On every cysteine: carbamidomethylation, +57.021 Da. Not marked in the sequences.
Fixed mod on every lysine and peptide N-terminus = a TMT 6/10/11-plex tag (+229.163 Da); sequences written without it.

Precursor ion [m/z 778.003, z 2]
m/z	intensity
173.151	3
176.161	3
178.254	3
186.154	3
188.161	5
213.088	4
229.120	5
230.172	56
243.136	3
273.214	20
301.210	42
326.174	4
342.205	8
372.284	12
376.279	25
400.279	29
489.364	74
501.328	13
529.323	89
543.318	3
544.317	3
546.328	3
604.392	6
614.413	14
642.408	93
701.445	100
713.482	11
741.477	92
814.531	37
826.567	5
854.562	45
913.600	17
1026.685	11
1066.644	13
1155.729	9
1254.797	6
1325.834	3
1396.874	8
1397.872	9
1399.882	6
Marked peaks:
  376.279 y1
  489.364 y2
  604.392 y3
  701.445 y4
  814.531 y5
  913.600 y6
  1026.685 y7
  1155.729 y8
  1254.797 y9
  301.210 b1
  400.279 b2
  529.323 b3
  642.408 b4
  741.477 b5
  854.562 b6
  1066.644 b8
  273.214 a1
  372.284 a2
  501.328 a3
  614.413 a4
  713.482 a5
  826.567 a6
  213.088 int(PD)
  229.120 int(VE)
  243.136 int(EL)
  326.174 int(LPD)
  342.205 int(VEL)
  230.172 tag ion
Likeliest peptide: AVELVLPDLK
P(correct): 99%
Matched intensity: 94%
Source protein: Glyceraldehyde-3-phosphate dehydrogenase (Dhaf_2756, B8FWG9)
Protein's organism: Desulfitobacterium hafniense
Precursor neutral mass: 1553.991 Da
Residues the ladder does not order: none

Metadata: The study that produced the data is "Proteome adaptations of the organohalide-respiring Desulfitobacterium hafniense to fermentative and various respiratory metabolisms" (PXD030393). Species: Desulfitobacterium hafniense DCB-2. Sample details: strain: DCB-2; material: cells; extract: OFF-Gel peptide fraction; fraction: 02. Digest: trypsin. Fragment spectra were generated by HCD and measured on Orbitrap Fusion Lumos.